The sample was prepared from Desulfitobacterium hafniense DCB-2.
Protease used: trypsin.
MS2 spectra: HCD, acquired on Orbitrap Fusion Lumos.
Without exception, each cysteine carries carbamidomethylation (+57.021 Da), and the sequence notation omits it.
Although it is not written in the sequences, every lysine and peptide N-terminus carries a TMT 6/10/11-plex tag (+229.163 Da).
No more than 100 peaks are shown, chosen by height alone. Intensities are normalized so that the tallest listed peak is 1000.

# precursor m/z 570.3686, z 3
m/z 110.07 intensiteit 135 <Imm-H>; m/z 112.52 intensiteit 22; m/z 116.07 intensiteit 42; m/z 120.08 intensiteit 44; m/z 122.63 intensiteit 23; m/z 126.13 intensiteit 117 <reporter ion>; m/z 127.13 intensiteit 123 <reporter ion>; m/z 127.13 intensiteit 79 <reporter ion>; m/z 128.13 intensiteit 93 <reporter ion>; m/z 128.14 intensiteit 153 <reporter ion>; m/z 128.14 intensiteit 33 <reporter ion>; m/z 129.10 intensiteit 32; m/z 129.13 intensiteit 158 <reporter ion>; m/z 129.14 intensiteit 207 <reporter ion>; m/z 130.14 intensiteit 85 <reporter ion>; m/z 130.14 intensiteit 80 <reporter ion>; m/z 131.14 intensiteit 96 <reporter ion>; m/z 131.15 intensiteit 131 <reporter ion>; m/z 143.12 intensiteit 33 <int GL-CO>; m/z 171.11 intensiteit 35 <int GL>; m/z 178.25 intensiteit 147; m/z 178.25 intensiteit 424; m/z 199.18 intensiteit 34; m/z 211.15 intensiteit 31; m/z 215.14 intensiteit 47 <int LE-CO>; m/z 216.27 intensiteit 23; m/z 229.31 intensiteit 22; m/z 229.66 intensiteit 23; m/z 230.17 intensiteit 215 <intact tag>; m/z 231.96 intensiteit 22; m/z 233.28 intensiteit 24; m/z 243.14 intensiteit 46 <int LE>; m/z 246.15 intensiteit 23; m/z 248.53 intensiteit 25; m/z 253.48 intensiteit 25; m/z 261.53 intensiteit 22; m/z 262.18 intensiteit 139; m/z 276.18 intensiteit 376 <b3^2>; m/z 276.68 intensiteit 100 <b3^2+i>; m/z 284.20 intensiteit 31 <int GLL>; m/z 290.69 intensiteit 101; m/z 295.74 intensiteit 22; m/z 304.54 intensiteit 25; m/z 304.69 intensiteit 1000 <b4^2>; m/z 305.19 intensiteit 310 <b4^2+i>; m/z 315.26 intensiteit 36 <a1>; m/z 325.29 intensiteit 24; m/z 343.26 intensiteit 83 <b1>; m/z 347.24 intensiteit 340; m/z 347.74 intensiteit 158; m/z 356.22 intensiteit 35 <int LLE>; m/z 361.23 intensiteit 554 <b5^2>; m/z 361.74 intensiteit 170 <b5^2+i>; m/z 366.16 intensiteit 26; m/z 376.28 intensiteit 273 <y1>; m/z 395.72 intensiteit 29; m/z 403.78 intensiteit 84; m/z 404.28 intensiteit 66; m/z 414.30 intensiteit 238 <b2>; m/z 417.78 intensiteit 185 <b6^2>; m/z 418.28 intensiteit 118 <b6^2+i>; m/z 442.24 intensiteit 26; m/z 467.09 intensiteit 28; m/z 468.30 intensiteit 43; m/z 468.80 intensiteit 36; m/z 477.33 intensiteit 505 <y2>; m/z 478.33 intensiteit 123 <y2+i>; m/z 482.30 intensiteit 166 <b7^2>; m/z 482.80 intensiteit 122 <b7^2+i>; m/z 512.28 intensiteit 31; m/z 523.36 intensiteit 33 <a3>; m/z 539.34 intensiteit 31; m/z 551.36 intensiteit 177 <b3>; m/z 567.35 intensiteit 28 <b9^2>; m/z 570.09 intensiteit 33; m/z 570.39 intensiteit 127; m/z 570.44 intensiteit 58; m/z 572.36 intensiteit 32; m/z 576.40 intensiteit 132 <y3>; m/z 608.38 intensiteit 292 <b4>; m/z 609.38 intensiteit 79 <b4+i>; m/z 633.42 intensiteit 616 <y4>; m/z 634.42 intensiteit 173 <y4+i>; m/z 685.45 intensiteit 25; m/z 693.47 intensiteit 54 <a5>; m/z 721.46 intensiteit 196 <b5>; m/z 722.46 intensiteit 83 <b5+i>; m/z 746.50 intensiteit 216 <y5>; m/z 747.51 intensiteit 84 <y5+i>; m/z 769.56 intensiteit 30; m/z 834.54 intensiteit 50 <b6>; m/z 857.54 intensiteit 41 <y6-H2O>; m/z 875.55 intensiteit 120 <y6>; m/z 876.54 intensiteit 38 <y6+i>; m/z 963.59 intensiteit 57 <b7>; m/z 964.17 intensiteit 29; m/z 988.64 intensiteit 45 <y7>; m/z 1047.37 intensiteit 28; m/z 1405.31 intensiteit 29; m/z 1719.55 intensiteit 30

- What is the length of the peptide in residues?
  12 residues in total.

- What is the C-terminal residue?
  Lysine, i.e. K.

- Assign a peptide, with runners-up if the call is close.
  LAHGLLELGVTK (very high)

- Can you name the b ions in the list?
  b1, b2, b3, b4, b5, b6, b7 and b9.

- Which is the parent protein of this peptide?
  AMP-dependent synthetase and ligase (Dhaf_4595, B8FXJ5), residues 45 to 56.

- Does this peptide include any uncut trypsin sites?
  No missed sites.

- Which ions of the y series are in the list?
  y1, y2, y3, y4, y5, y6 and y7.